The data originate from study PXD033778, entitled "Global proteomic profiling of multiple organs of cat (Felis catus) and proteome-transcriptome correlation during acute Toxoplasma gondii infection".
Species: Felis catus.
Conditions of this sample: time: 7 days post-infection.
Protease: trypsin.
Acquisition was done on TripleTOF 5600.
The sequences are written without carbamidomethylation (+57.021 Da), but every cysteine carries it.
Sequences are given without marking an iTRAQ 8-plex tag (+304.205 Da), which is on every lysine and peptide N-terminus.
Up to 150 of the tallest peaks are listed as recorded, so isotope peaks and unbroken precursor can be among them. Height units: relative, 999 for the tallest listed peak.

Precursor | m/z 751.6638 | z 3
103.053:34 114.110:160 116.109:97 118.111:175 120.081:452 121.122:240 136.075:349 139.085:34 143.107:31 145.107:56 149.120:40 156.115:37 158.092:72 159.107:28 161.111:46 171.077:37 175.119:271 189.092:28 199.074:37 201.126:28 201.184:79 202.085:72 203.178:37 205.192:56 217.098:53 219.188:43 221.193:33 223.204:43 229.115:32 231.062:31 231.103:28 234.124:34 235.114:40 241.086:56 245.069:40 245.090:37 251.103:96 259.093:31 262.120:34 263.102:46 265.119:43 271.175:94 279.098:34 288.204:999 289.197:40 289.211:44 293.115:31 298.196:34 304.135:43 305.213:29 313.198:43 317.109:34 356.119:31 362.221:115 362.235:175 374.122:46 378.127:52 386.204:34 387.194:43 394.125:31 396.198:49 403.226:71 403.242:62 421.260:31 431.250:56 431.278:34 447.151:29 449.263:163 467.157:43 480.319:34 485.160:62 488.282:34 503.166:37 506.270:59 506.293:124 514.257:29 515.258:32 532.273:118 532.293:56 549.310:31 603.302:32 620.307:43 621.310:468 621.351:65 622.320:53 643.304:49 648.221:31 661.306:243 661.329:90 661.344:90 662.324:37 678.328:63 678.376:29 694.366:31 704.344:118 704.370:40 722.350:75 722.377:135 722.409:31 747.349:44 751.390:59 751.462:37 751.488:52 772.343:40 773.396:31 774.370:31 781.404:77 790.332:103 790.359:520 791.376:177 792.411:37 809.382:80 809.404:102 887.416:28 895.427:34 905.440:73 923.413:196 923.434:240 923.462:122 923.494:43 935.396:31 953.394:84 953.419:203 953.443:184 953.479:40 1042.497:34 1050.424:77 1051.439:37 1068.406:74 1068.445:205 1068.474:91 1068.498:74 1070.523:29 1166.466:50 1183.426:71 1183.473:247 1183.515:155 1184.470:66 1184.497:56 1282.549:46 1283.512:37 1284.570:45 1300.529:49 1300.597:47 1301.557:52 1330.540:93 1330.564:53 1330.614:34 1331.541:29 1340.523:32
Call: GSGDTSNFDDYEEEDIR
Assignment confidence: near certain, 99%
Modifications: only the fixed ones
Formula: C86[13C]7H137N24[15N]O40
Monoisotopic mass: 2251.9660 Da
Precursor error: +1.6 ppm
Share of listed intensity explained: 57%
Source protein: cAMP-dependent protein kinase (PRKACB, A0ABI7XLQ6)
Position in protein: 367-383
Species: Felis catus
Order not fixed by the main ion series: none
Peak annotations:
175.12: y1 +R
288.20: y2 +I
403.23: y3 +D
532.27: y4 +E
661.31: y5 +E
790.36: y6 +E
953.42: y7 +Y
1068.45: y8 +D
1183.47: y9 +D
1330.54: y10 +F
362.24: b1 +G
449.26: b2 +S
506.29: b3 +G
621.31: b4 +D
722.35: b5 +T
809.40: b6 +S
923.43: b7 +N
1070.52: b8 +F
158.09: y1-17
271.18: y2-17
386.20: y3-17
514.26: y4-18
643.30: y5-18
772.34: y6-18
935.40: y7-18
1050.42: y8-18
1166.47: y9-17
431.25: b2-18
488.28: b3-18
603.30: b4-18
704.34: b5-18
791.38: b6-18
905.44: b7-18
1282.55: b10-18
1283.51: b10-17
694.37: a5
231.06: int DD
234.12: int NF-28
251.10: int DY-28
259.09: int EE
262.12: int NF
263.10: int FD
265.12: int YE-28
279.10: int DY
293.12: int YE
374.12: int EED
378.13: int FDD
394.13: int DDY
136.08: Imm-Y
305.21: whole tag
114.11: tag reporter
116.11: tag reporter
118.11: tag reporter
121.12: tag reporter
1184.47: y9 13C
1331.54: y10 13C